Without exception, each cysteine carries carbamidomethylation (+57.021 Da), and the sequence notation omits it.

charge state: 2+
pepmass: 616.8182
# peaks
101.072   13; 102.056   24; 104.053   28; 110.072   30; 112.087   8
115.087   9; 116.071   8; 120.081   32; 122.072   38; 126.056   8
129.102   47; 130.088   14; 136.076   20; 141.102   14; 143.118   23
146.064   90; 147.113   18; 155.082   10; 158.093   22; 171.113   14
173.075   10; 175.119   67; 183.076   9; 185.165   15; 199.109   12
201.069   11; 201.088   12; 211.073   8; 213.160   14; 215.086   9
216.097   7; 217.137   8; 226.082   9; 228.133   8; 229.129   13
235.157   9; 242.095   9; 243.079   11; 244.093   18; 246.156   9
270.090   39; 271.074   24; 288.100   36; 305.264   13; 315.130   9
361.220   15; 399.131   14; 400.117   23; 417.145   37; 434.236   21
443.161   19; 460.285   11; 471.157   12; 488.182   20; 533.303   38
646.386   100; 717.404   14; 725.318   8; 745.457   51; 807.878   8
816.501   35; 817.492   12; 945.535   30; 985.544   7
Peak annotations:
646.39: y6
146.06: a1
175.12: y1
745.46: y7
270.09: b2-H2O
533.30: y5
417.15: b3
288.10: b2
816.50: y8
945.54: y9
104.05: immonium M
102.06: immonium E
271.07: b2-NH3
143.12: internal AV-CO
400.12: b3-NH3
158.09: y1-NH3
434.24: y4
488.18: b4
244.09: internal NE
185.17: internal VI-CO
213.16: internal VI
171.11: internal AV
399.13: b3-H2O
229.13: y2-NH3
201.09: internal EA
471.16: b4-NH3
226.08: internal NE-H2O
315.13: internal NEA
183.08: internal EA-H2O
246.16: y2
112.09: immonium R-NH3
216.10: internal NE-CO
Best hit: [Acetyl]-MNEAVIVSTAR (prob. 0.99)
Modifications: acetylation on the N-terminus
Theoretical neutral mass: 1231.6231 Da
Mass error: -1.0 ppm
Explained intensity: 65%
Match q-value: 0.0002
Protein: Acetyl-CoA C-acyltransferase (H16_A1528, Q0KBG1)

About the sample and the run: The sample originates from Cupriavidus necator H16. Sample details: strain: Re2058/pCB113 (derived from H16); material: promoter pull-down eluate from crude protein extract; medium: mineral salts medium with canola oil and urea; treatment: promoter DNA pull-down. The digestion used trypsin. Spectrometer: Q Exactive HF. Fragments with a clear isotope pattern were recalculated as singly charged ions.